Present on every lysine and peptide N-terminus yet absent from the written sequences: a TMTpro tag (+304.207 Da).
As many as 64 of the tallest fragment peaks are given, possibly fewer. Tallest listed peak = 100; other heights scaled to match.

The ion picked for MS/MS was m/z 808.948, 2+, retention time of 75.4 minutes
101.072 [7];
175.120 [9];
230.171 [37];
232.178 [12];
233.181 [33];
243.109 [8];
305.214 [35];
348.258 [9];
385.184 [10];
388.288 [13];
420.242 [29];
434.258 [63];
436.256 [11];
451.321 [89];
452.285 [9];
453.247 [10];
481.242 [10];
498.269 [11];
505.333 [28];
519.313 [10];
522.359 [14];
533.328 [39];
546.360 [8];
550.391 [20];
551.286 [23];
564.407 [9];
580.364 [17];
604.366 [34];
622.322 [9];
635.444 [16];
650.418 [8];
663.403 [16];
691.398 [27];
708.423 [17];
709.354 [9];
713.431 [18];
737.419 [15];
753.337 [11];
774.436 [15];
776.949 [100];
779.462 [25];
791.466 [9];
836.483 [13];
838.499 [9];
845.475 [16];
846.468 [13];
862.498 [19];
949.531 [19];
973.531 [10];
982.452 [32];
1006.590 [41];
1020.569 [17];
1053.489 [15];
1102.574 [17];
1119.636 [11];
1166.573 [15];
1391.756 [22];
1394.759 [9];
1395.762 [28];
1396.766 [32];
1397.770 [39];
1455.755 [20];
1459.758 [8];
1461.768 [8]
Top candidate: EVASM(ox)AQEK - 99%
Modifications: oxidation on M5 | Bonds covered: 8 of 8 | Protein match: 2-oxoisovalerate dehydrogenase subunit beta, mitochondrial (Bckdhb, Q6P3A8) | Residues the ladder does not order: none
Interpreted peaks: 451.321: y1; 580.364: y2; 708.423: y3; 779.462: y4; 434.258: b1; 533.328: b2; 604.366: b3; 691.398: b4; 1166.573: b8; 862.498: y5-CH4SO; 949.531: y6-CH4SO; 1020.569: y7-CH4SO; 1119.636: y8-CH4SO; 774.436: b5-CH4SO; 845.475: b6-CH4SO; 973.531: b7-CH4SO; 1102.574: b8-CH4SO; 505.333: a2; 663.403: a4; 776.949: parent-CH4SO^2+; 101.072: Q immonium; 305.214: intact tag
Apparently also in the isolation window: MDASTGDAIK (2+), giving 551.286: b2; 564.407: y2; 622.322: b3; 635.444: y3; 709.354: b4; 982.452: b7; 1053.489: b8

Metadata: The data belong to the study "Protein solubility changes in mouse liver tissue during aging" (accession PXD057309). This sample is of Mus musculus origin. Sample conditions: run type: fraction series; material: liver; fraction: 31. Cleaved with trypsin. Acquisition: HCD on Orbitrap Exploris 480.